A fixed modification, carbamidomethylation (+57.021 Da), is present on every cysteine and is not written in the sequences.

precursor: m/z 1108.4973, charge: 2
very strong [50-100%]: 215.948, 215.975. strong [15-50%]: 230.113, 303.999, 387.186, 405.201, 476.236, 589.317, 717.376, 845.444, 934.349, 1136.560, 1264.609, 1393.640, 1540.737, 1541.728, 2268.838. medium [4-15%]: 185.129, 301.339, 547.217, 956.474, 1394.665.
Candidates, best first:
1) GMTQEEFEQYQQQLAEEK [99%]
Modified residues: none | Formula: C94H142N24O36S | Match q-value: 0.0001 | Source protein: Complexin-3-like isoform X1 (cplx3a, D2K289) | Protein's organism: Danio rerio | Observed mass: 2214.980 Da | Order taken from the database: G1-E5, Y10-Q11, E16-K18
Fragment annotation:
m/z 476.24: y4
m/z 1136.56: y9
m/z 1393.64: y11
m/z 1541.73: y12 M+1
m/z 1540.74: y12
m/z 1264.61: y10
m/z 589.32: y5
m/z 230.11: int TQ
m/z 405.20: y3
m/z 717.38: y6
m/z 845.44: y7
m/z 934.35: b8-H2O
m/z 387.19: y3-H2O
m/z 956.47: y8-NH3
m/z 185.13: int LA
m/z 547.22: b5

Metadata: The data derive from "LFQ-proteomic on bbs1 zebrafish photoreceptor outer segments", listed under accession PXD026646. The sample was obtained from Danio rerio. The sample: material: photoreceptor outer segments (retina); genotype: bbs1 knockout; time: adult, 5 months; extract: sucrose gradient enriched outer segments. Proteins were proteolysed with trypsin. The spectra come from Q Exactive HF, and fragmentation was by HCD.